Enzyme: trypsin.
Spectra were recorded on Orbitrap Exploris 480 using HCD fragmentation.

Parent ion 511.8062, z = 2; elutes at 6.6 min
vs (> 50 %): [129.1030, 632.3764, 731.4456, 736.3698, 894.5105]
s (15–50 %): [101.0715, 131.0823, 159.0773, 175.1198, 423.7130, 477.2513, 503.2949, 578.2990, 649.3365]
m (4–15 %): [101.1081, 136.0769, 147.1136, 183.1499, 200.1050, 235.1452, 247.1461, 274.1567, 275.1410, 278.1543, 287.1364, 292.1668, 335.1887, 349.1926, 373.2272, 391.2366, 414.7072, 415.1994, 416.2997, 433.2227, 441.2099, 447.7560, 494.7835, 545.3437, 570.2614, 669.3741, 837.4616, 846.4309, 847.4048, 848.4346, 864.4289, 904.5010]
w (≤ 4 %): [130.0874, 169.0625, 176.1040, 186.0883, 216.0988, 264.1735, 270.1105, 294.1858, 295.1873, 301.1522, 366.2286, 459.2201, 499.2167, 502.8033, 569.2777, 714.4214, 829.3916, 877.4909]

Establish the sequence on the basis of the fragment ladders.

Charge 2+ and m/z 511.8062 put the neutral mass of the precursor at 1021.598 Da.

y-ion series, C-terminus onward, starting at 19.018 (water plus a proton):
y1 175.1198: +156.1020 = R
y3 416.2997: +241.1799 = a gap that may be K + L/I (this step gives no order)
y4 545.3437: +129.0440 = E
y5 632.3764: +87.0327 = S
y6 731.4456: +99.0692 = V
y7 894.5105: +163.0649 = Y
Last y -> MH+ (whole peptide): 128.09 = K

Starting from a proton (1.007), the b series reads from the N-terminus:
b2 292.1668: +291.1595 = a gap that may be K + Y (this step gives no order)
b3 391.2366: +99.0698 = V

Combined: KYVSE{241.1799}R. These steps give only the mass of each gap.

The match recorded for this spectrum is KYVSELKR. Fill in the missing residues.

LK weighs 241.179, for the gap of 241.1799.
The whole peptide comes to 1021.592 Da, against 1021.598 measured.

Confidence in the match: 99%
Peaks accounted for:
101.11  a1
136.08  imm. Y
175.12  y1
264.17  a2
274.16  b2-H2O
275.14  b2-NH3
292.17  b2
366.23  y6(2+)
373.23  b3-H2O
391.24  b3
416.30  y3
447.76  y7(2+)
502.80  parent-H2O(2+)
503.29  parent-NH3(2+)
545.34  y4
632.38  y5
714.42  y6-NH3
731.45  y6
877.49  y7-NH3
894.51  y7
Likely also present: SAQSATGAAMK, charge 2, m/z 511.75; its peaks: y1 147.11, b2 159.08, y2 278.15, b3 287.14, y3 349.19, y5 477.25, y6 578.30, y7 649.34, y8 736.37, y9 864.43